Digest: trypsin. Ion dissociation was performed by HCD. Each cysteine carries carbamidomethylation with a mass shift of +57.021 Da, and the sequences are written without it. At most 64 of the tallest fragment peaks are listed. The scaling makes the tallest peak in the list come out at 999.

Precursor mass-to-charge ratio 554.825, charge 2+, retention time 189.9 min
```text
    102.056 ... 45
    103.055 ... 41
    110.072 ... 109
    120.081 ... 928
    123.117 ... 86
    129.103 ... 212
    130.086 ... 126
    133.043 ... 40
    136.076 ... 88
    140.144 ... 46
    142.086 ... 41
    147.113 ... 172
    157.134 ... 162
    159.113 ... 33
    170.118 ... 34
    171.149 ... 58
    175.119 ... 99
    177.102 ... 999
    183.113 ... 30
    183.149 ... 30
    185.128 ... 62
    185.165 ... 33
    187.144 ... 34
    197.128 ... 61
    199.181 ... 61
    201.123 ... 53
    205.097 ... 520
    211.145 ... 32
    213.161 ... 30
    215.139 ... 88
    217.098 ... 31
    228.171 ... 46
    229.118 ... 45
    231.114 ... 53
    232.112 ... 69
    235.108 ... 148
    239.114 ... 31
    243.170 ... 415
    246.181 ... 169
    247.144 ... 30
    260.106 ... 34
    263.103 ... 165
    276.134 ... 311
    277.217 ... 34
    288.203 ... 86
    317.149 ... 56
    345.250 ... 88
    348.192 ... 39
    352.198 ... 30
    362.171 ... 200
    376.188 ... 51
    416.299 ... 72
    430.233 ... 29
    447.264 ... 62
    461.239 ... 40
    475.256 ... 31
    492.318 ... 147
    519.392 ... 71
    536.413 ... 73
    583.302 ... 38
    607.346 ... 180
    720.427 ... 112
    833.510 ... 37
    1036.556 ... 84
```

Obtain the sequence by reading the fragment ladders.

Since the precursor at m/z 554.825 has charge 2+, its neutral mass is 1107.635 Da.

y series (read from the C-terminus; start 19.018, water plus a proton):
y1 147.113: +128.095 = K
y2 246.181: +99.068 = V
y3 345.250: +99.069 = V
y4 492.318: +147.068 = F
y5 607.346: +115.028 = maybe D
y6 720.427: +113.081 = L/I
y7 833.510: +113.083 = L/I
Subtracting the last y ion from MH+: 275.13 = possibly F + Q, or K + M(+15.99)

In the b series, reading runs from the N-terminus and begins at a proton (1.007):
b2 205.097: +204.090 = possibly F + G
b3 276.134: +71.037 = A

Sequence with mass gaps: <204.090>ALL<115.028>FVVK. L stands for leucine or isoleucine, which have the same mass.

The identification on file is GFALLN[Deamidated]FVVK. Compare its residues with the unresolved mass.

GF accounts for the 204.090 gap (calc. 204.090).
N[Deamidated] accounts for the 115.028 gap (calc. 115.027).
The peptide's calculated mass is 1107.633 Da.

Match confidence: 99%
Interpreted peaks:
  120.081 immonium F
  129.103 y1-H2O
  130.086 y1-NH3
  147.113 y1
  157.134 internal-AL-CO
  177.102 a2
  185.128 internal-AL
  201.123 internal-LN[Deamidated]-CO
  205.097 b2
  228.171 y2-H2O
  229.118 internal-LN[Deamidated]
  235.108 internal-N[Deamidated]F-CO
  246.181 y2
  247.144 internal-FV
  263.103 internal-N[Deamidated]F
  276.134 b3
  345.250 y3
  362.171 internal-N[Deamidated]FV
  376.188 internal-LN[Deamidated]F
  461.239 internal-N[Deamidated]FVV
  475.256 internal-LN[Deamidated]FV
  492.318 y4
  607.346 y5
  720.427 y6
  833.510 y7